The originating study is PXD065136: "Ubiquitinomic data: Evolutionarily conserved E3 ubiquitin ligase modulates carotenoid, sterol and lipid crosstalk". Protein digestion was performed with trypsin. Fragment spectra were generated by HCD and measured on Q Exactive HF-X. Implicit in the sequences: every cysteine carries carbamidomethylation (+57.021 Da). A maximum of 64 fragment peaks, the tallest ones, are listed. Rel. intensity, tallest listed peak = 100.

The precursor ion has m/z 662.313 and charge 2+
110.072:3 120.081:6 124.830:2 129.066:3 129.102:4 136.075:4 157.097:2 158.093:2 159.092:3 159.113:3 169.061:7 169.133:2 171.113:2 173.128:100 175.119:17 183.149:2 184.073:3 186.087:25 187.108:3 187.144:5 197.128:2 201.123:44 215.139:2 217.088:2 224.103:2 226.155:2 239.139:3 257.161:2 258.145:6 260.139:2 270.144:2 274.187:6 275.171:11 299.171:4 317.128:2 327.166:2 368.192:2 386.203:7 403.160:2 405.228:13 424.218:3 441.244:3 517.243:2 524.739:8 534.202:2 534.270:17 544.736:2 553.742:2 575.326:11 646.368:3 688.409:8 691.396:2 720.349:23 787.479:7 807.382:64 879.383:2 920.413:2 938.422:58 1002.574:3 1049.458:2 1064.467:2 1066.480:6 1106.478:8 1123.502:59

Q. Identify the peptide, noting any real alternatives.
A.
- SLGQMSWEMVR (99%)

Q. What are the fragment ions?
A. 158.093: y1-NH3 | 159.092: imm W | 171.113: int. LG | 173.128: a2 | 175.119: y1 | 186.087: int. GQ | 201.123: b2 | 257.161: y2-NH3 | 258.145: b3 | 274.187: y2 | 299.171: int. LGQ | 317.128: int. GQM | 368.192: b4-H2O | 386.203: b4 | 403.160: int. SWE | 405.228: y3 | 517.243: b5 | 524.739: y8-H2O^2 | 534.202: int. MSWE | 534.270: y4 | 553.742: y9-NH3^2 | 720.349: y5 | 807.382: y6 | 920.413: y7-H2O | 938.422: y7 | 1049.458: y8-NH3 | 1066.480: y8 | 1106.478: y9-NH3 | 1123.502: y9

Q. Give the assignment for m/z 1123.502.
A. Ion y9 is the peak at m/z 1123.502: the last 9 residues (GQMSWEMVR), charge 1+.

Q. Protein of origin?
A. Ribosomal protein S35, mitochondrial (A0A0F7SF63), residues 282 to 292.

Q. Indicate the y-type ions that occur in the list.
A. y1, y2, y3, y4, y5, y6, y7, y8 and y9.

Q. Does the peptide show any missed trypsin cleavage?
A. None.